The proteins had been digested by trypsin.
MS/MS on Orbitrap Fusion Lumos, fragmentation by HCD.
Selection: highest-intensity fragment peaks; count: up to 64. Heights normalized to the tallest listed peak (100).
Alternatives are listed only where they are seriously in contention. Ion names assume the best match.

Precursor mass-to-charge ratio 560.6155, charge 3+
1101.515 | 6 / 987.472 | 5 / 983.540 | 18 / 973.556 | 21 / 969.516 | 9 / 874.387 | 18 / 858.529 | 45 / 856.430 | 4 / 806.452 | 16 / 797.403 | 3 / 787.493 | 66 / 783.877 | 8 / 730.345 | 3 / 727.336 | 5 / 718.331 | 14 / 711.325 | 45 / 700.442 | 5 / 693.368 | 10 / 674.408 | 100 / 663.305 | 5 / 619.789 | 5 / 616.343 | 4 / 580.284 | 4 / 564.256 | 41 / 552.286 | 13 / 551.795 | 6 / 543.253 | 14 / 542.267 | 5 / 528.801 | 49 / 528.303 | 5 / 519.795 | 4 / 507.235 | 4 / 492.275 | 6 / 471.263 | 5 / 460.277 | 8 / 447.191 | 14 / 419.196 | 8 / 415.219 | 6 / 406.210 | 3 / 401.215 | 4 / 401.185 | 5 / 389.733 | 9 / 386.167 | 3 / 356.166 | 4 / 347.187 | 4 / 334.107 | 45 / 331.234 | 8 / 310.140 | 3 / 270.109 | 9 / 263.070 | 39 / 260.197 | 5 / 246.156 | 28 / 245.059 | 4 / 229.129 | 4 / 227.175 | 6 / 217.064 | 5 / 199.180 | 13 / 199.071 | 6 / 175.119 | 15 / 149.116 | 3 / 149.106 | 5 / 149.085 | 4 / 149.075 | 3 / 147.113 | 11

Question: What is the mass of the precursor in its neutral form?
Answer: 1678.825 Da, the result of (m/z minus 1.00728) times 3.

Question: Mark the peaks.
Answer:
| m/z | ion |
|---|---|
| 175.119 | y1+ +R |
| 507.235 | y4+ +SNM |
| 564.256 | y5+ +G |
| 711.325 | y6+ +F |
| 356.166 | y6++ |
| 874.387 | y7+ +Y |
| 987.472 | y8+ +L |
| 1101.515 | y9+ +N |
| 619.789 | y10++ +H |
| 663.305 | y11++ +S |
| 727.336 | y12++ +Q |
| 783.877 | y13++ +L |
| 227.175 | b2+ +LL |
| 693.368 | b6+ |
| 347.187 | b6++ |
| 806.452 | b7+ +L |
| 969.516 | b8+ +Y |
| 718.331 | y12-H2O++ |
| 199.180 | a2+ |

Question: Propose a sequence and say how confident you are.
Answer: LLQSHNLYFGSNMR 99%
Probable co-eluting peptide: M[Oxidation]DAILTEAIK [z=2] - y1+ 147.113, y2+ 260.197, b2+ 263.070, y3+ 331.234, b3+ 334.107, b4+ 447.191, y4+ 460.277, y6+ 674.408, y7+ 787.493, y8+ 858.529, y9+ 973.556